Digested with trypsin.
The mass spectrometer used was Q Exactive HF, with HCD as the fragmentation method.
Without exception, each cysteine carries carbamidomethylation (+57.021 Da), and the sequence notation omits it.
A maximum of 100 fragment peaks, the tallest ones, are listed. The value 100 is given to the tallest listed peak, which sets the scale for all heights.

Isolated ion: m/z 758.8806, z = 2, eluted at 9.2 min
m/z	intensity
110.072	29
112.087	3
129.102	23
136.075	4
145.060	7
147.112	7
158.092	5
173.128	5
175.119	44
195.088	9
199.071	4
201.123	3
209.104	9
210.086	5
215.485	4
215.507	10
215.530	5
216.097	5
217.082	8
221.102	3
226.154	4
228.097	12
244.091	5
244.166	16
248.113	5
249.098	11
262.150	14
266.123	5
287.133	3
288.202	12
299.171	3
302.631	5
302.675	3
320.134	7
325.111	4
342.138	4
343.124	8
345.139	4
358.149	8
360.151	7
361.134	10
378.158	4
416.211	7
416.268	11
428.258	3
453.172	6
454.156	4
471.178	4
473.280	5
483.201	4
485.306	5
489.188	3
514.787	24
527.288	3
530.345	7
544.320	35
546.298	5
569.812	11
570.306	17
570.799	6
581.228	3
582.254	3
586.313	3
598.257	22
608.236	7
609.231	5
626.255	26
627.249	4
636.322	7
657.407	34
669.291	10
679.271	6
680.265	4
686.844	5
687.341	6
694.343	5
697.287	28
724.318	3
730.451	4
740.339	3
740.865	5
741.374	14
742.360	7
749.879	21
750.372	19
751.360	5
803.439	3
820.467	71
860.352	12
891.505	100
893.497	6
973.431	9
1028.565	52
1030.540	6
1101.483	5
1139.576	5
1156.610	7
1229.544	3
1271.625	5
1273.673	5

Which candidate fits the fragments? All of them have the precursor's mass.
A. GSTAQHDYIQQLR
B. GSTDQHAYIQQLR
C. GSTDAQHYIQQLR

B, i.e. GSTDQHAYIQQLR.

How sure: confident
Assignments:
- 110.072: imm(H)
- 112.087: imm(R-NH3)
- 136.075: imm(Y)
- 145.060: b2
- 158.092: y1-NH3
- 175.119: y1
- 199.071: internal TD-H2O
- 209.104: internal HA
- 216.097: internal DQ-CO
- 217.082: internal TD
- 228.097: b3-H2O
- 244.091: internal DQ
- 266.123: internal QH
- 288.202: y2
- 343.124: b4-H2O
- 345.139: internal TDQ
- 361.134: b4
- 416.268: y3
- 471.178: b5-H2O
- 489.188: b5
- 514.787: y8^2+
- 527.288: y4-NH3
- 544.320: y4
- 570.306: y9-NH3^2+
- 598.257: a6
- 608.236: b6-H2O
- 609.231: b6-NH3
- 626.255: b6
- 636.322: y10^2+
- 657.407: y5
- 669.291: a7
- 679.271: b7-H2O
- 680.265: b7-NH3
- 686.844: y11^2+
- 687.341: y11^2+ iso1
- 697.287: b7
- 749.879: parent-H2O^2+
- 750.372: parent-NH3^2+
- 803.439: y6-NH3
- 820.467: y6
- 860.352: b8
- 891.505: y7
- 973.431: b9
- 1028.565: y8
- 1101.483: b10
- 1139.576: y9-NH3
- 1156.610: y9
- 1229.544: b11
- 1271.625: y10